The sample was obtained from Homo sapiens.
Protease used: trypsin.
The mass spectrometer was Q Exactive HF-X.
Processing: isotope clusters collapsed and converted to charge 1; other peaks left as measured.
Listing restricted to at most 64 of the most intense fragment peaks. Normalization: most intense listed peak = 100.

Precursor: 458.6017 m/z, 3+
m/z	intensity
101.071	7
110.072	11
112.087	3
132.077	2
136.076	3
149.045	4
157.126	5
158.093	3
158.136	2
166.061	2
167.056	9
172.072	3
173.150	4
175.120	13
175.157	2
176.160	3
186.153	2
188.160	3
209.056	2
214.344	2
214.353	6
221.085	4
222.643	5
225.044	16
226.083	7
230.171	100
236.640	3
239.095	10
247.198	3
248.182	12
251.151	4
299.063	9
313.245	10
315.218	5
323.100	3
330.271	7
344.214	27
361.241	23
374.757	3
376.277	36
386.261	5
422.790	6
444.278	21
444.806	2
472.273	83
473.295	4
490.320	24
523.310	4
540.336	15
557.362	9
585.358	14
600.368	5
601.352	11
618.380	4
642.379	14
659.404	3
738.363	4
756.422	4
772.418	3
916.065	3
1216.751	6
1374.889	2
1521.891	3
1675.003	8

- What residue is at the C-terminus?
  It is lysine (K).

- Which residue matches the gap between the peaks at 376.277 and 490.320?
  Measured gap 114.043 versus residue mass 114.043: a match to asparagine (N).

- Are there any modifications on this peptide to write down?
  Yes. Present: a TMT 6/10/11-plex tag on the N-terminus and a TMT 6/10/11-plex tag on K8.

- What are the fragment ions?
  y1 +K[TMT6plex] at 376.28, y2 +N at 490.32, y3 +Q at 618.38, b1 +[TMT6plex]-N at 344.21, b2 +Q at 472.27, b3 +I at 585.36, b4 +G at 642.38, b5 +N at 756.42, y2-NH3 at 473.30, y3-H2O at 600.37, y3-NH3 at 601.35, y5-NH3 at 772.42, a2 at 444.28, a3 at 557.36, Imm-Q at 101.07, whole tag at 230.17

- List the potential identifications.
  * [TMT6plex]-NQIGNQNK[TMT6plex]	secure, 99%

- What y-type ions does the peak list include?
  y1, y2 and y3.